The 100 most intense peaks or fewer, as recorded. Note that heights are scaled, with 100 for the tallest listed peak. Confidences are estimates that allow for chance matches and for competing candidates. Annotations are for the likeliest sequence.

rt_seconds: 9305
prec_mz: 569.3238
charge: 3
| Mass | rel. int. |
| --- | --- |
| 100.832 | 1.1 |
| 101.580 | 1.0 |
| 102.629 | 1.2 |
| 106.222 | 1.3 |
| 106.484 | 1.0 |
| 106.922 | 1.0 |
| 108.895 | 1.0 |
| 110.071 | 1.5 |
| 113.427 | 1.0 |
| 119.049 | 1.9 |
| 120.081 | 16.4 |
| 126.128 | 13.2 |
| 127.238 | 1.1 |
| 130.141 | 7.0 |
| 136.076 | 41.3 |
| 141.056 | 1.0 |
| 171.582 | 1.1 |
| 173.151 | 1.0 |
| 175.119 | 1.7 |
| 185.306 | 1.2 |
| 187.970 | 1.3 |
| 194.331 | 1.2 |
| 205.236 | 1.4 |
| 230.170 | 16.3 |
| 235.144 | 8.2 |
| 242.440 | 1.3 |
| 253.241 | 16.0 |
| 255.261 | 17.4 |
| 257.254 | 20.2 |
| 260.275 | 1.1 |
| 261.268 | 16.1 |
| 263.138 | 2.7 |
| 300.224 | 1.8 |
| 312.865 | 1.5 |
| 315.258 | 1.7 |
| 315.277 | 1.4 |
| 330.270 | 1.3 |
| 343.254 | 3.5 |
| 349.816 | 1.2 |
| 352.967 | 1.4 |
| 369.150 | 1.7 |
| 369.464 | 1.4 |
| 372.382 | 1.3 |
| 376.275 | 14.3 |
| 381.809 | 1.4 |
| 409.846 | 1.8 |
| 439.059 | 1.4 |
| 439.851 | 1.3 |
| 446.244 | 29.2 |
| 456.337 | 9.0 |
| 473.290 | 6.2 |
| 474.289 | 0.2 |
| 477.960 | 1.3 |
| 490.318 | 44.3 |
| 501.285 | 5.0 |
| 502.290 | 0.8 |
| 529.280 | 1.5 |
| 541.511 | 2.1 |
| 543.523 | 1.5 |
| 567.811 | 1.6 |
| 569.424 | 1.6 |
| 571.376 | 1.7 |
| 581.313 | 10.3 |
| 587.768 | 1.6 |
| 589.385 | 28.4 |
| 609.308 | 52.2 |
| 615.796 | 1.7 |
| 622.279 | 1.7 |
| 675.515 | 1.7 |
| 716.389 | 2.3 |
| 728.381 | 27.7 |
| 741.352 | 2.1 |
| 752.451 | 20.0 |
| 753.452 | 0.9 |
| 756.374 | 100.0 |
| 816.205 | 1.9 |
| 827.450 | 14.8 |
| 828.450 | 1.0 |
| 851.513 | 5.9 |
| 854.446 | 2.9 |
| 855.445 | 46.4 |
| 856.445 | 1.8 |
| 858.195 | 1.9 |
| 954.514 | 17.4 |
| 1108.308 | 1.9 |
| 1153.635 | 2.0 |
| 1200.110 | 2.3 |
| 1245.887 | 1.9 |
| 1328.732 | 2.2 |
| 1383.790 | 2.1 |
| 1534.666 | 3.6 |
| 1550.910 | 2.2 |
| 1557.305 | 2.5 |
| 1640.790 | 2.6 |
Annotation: {"376.275": "y1 +K[TMT6plex]", "490.318": "y2 +N", "589.385": "y3 +V", "752.451": "y4 +Y", "851.513": "y5 +V", "446.244": "b2 +[TMT6plex]-TD", "609.308": "b3 +Y", "756.374": "b4 +F", "855.445": "b5 +V", "954.514": "b6 +V", "473.290": "y2-NH3", "571.376": "y3-H2O", "581.313": "a3", "728.381": "a4", "827.450": "a5", "235.144": "internal VY-CO", "263.138": "internal VY", "120.081": "Imm-F", "136.076": "Imm-Y", "230.170": "whole tag", "126.128": "reporter", "130.141": "reporter", "474.289": "y2-NH3 iso1", "753.452": "y4 iso1", "828.450": "a5 iso1", "856.445": "b5 iso1"}
Sequences that fit:
1) [TMT6plex]-TDYFVVYVNK[TMT6plex] [0.99]
Formula: C76[13C]8H126N14[15N]2O21
Precursor mass error: +0.2 ppm
Intensity explained: 74%
Bond coverage: 8 of 9
Species: Mytilus galloprovincialis
Measured neutral mass: 1704.950 Da

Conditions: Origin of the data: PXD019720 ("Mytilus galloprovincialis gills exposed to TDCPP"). The specimen is from Mytilus galloprovincialis. Conditions of this sample: run type: fraction series; material: gills; mixed conditions: control, solvent control (acetone) and TDCPP 10 µg/L at 7 and 28 days; extract: high pH reversed-phase peptide fraction; fraction: fraction 6. The protease used was trypsin. Recorded on LTQ Orbitrap Elite.